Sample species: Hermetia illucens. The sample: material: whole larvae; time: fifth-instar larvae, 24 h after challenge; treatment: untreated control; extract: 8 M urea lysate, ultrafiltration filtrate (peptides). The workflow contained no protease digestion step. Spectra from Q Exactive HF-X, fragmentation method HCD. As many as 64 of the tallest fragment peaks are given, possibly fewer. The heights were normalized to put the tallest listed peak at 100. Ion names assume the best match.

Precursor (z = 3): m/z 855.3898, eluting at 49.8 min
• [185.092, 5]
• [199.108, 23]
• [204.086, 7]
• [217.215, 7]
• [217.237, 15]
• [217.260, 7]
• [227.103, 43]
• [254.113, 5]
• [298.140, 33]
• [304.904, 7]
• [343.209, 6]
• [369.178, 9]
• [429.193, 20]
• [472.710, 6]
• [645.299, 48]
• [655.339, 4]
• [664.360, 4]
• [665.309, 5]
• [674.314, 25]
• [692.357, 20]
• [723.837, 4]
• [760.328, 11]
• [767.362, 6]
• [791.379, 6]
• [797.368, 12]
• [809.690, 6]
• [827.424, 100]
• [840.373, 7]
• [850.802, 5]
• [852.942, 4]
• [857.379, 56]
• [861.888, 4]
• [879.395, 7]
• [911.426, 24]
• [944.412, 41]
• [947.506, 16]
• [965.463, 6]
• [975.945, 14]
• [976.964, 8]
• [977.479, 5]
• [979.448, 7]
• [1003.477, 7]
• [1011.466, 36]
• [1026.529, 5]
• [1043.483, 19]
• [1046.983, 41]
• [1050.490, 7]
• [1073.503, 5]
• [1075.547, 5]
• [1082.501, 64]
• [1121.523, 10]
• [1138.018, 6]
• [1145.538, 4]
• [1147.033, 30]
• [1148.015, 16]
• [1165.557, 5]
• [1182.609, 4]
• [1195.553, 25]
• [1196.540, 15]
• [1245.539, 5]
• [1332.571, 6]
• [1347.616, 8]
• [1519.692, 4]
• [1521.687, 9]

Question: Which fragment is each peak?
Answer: 645.299 is y5; 760.328 is y6; 857.379 is y7; 429.193 is y7++; 944.412 is y8; 472.710 is y8++; 1043.483 is y9; 1245.539 is y11; 1332.571 is y12; 861.888 is y15++; 911.426 is y16++; 975.945 is y17++; 1011.466 is y18++; 1046.983 is y19++; 1082.501 is y20++; 1147.033 is y21++; 1195.553 is y22++; 797.368 is y22+++; 1521.687 is b15; 1073.503 is y20-H2O++; 1138.018 is y21-H2O++; 254.113 is b3-H2O; 185.092 is internal SP; 199.108 is internal PE-CO; 227.103 is internal PE; 298.140 is internal PEA; 343.209 is internal VRS; 369.178 is internal PEAA

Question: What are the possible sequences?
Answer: SSPEAAAEVRSFSSDVSPDGSYRY
Confidence in the match: firm